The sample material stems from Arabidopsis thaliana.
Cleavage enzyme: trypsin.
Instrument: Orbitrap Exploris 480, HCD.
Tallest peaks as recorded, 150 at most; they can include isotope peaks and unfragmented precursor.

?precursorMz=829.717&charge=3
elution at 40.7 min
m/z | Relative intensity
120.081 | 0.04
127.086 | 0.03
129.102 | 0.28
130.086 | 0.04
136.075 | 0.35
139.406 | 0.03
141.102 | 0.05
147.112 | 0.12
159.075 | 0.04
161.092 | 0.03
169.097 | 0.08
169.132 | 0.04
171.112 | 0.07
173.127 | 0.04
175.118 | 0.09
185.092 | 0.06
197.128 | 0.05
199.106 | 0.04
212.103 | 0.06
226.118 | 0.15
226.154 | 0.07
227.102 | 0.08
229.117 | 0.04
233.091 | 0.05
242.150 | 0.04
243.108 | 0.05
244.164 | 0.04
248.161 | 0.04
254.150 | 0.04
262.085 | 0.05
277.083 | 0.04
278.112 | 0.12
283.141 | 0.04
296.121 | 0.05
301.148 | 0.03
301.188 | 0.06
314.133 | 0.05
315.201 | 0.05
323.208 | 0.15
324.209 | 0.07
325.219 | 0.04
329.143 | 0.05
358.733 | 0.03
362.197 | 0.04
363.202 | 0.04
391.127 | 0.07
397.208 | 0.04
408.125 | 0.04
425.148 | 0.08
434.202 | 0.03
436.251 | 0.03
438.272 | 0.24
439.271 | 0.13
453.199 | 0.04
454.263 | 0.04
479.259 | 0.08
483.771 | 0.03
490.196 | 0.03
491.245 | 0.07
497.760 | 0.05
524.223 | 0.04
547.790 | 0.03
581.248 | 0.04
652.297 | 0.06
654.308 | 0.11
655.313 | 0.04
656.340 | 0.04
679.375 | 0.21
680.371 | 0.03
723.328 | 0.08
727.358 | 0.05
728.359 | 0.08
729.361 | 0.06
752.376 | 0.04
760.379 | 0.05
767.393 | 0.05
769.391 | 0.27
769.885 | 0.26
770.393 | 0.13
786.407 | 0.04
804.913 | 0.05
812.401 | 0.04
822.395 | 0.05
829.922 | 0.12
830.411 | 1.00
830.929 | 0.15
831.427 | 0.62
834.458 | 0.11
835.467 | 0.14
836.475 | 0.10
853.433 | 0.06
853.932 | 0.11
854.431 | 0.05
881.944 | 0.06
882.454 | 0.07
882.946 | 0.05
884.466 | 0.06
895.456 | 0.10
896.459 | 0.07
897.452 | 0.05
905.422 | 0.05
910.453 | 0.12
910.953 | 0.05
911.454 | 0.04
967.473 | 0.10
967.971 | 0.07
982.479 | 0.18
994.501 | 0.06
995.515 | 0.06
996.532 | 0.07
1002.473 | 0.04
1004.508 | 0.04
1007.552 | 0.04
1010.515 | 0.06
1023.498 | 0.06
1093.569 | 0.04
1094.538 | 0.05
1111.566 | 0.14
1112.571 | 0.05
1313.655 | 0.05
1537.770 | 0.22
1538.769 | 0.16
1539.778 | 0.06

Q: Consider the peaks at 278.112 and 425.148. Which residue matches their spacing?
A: The peaks are 147.036 apart, matching methionine (M) with oxidation with residue mass 147.035.

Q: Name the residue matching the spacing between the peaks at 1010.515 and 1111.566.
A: Observed difference: 101.051. Matching residue: threonine (T). Residue mass: 101.048.

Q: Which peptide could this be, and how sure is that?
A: YNM(+15.99)ENGGPAPESITDKIYENTK
How sure: high, 99%

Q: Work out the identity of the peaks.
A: {"129.10": "y1-H2O", "130.09": "y1-NH3", "136.08": "imm(Y)", "147.11": "y1", "212.10": "internal-GGP", "226.12": "internal-GPA", "248.16": "y2", "278.11": "b2", "283.14": "internal-GGPA", "296.12": "internal-PES-H2O", "314.13": "internal-PES", "391.13": "internal-NM(+15.99)E", "408.13": "b3-NH3", "425.15": "b3", "491.25": "y4", "654.31": "y5", "655.31": "y5 isotope", "656.34": "y11++", "760.38": "y13-H2O++", "767.39": "y6", "769.39": "y13++", "804.91": "y14++", "853.43": "y15++", "853.93": "y15++ isotope", "854.43": "y15++ 2nd isotope", "881.94": "y16++", "910.45": "y17++", "910.95": "y17++ isotope", "911.45": "y17++ 2nd isotope", "967.47": "y18++", "967.97": "y18++ isotope", "1010.52": "y8", "1094.54": "y9-NH3", "1111.57": "y9", "1112.57": "y9 isotope", "1537.77": "y13", "1538.77": "y13 isotope", "1539.78": "y13 2nd isotope"}

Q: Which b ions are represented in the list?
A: b2 and b3.

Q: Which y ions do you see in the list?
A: y1, y2, y4, y5, y6, y8, y9, y11, y13, y14, y15, y16, y17 and y18.

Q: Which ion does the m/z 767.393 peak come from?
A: The annotation at m/z 767.393 is y6, which stands for the last 6 residues (IYENTK), charge 1+.